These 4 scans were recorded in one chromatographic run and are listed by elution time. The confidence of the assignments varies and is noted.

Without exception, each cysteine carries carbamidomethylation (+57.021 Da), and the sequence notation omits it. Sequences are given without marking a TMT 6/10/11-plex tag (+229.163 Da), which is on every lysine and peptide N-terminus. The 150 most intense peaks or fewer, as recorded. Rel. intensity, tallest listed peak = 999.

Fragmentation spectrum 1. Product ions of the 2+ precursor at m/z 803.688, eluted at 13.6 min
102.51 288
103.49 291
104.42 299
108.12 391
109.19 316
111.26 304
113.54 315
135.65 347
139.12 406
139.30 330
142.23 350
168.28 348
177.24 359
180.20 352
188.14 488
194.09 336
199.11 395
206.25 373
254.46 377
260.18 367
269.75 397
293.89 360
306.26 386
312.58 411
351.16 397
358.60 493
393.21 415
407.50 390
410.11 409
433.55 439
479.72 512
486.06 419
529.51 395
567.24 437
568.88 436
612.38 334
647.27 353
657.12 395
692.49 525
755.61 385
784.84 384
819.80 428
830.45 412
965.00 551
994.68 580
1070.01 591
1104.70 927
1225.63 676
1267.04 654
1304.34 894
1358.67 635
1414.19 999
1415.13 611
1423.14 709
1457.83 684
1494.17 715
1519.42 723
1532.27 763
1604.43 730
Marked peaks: no assignments
Possible identities: no reliable match
Observed mass: 1605.361 Da

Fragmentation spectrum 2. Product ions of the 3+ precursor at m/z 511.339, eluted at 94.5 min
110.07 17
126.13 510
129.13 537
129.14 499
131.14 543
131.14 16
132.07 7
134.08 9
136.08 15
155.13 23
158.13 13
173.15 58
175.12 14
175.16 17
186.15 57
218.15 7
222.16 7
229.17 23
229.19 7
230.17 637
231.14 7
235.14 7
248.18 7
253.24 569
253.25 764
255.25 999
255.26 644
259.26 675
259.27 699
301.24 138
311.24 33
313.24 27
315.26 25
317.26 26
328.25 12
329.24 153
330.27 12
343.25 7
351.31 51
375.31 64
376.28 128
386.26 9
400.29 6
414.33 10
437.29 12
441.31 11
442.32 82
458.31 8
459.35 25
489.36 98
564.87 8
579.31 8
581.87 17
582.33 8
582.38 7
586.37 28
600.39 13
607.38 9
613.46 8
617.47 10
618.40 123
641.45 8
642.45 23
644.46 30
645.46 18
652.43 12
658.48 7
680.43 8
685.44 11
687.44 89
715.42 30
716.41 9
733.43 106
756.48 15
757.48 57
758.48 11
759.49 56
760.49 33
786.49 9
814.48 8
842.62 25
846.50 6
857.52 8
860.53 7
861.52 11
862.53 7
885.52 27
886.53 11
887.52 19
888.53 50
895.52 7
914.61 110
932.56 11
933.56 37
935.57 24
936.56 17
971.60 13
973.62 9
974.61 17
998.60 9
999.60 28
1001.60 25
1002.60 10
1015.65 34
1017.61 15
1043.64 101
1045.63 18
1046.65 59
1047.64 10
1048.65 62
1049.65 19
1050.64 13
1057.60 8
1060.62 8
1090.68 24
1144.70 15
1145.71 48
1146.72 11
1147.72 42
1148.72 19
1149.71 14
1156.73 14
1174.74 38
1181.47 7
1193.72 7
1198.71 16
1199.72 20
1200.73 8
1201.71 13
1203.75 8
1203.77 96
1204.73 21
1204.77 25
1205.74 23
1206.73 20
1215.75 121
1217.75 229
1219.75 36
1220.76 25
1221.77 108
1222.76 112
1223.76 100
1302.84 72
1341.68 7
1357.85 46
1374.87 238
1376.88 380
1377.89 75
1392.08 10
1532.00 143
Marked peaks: 376.28 y1 +K | 489.36 y2 +L | 618.40 y3 +E | 733.43 y4 +D | 1090.68 y5 +K | 1203.77 y6 +L | 329.24 b1 +V | 442.32 b2 +L | 400.29 b3²⁺ +K | 914.61 b4 +D | 1156.73 b6 +EL | 600.39 y3-H2O | 715.42 y4-H2O | 301.24 a1 | 414.33 a2 | 1532.00 parent | 230.17 cleaved tag | 126.13 reporter ion | 129.13 reporter ion | 129.14 reporter ion | 131.14 reporter ion | 131.14 reporter ion | 1204.77 y6 13C
Possible identities:
1) VLKDELK, 0.90
Bonds covered: 6 of 6 | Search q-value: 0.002 | Observed mass: 1530.995 Da | Order not fixed by the main ion series: none

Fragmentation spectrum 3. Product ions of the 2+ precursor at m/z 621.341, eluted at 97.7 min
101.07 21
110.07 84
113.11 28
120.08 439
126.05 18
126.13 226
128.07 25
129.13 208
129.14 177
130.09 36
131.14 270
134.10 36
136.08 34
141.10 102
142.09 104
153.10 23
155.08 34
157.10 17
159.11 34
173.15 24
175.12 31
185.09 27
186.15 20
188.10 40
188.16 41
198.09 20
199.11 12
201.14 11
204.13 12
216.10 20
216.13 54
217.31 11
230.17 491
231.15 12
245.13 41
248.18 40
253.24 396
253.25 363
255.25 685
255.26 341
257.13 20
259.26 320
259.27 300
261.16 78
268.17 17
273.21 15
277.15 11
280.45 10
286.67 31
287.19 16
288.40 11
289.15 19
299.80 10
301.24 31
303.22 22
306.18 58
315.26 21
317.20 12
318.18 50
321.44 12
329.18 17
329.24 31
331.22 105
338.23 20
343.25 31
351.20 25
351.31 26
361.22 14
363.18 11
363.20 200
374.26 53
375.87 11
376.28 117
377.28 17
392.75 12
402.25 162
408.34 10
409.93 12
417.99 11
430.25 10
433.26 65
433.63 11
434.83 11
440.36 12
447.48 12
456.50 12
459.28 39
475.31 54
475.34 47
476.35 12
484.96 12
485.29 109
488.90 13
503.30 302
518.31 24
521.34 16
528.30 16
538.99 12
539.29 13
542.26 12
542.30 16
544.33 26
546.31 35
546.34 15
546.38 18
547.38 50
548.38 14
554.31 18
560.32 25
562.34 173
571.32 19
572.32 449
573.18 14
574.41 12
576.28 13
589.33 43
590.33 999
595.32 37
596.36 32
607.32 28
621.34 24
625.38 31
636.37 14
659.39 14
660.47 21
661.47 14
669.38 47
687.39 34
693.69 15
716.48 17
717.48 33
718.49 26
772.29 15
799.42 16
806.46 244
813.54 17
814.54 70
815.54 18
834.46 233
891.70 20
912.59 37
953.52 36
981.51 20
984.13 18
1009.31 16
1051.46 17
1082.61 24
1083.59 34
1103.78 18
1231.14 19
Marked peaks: no assignments
Possible identities: no peptide assigned
Observed mass: 1240.667 Da

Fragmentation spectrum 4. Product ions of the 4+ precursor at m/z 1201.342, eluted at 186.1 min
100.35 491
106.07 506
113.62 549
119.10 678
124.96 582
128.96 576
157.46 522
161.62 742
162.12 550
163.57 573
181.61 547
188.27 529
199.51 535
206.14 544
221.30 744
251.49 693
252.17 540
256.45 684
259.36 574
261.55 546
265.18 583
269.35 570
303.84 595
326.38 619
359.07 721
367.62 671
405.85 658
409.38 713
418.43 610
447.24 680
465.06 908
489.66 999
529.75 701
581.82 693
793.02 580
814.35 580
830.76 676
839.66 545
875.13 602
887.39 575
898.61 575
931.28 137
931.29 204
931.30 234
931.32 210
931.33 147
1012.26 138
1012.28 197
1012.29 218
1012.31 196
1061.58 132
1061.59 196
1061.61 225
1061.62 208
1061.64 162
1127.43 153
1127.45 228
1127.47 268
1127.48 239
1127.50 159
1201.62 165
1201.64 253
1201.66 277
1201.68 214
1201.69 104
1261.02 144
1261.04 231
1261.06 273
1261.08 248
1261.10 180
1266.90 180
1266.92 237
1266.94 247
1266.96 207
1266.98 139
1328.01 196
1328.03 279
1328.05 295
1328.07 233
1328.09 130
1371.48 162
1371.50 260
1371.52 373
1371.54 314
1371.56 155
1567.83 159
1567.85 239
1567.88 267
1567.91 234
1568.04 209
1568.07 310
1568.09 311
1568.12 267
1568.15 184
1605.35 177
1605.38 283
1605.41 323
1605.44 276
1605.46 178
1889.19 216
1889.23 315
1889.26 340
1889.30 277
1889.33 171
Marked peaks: 581.82 y9²⁺ | 1889.33 b28²⁺
Possible identities:
1) MDNCGPIMCVGYCFIYSGCVAIHYNAKHLLCHLLTR, 0.60
2) another sequence or form, 0.40
Observed mass: 4801.339 Da

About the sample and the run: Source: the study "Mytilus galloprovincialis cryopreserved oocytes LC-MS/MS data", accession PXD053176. Species sampled: Mytilus galloprovincialis. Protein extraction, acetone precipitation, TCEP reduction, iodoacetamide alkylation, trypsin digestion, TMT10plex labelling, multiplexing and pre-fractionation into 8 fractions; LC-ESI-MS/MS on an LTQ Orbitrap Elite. Recorded for this sample: material: oocytes; multiplexed conditions: seawater control, DMSO 1.5 M, ethylene glycol 1.5 M, each cryoprotectant with flash freezing or monitored slow freezing; fraction: 5. The protein sample was treated with trypsin for digestion. MS/MS acquired on LTQ Orbitrap Elite.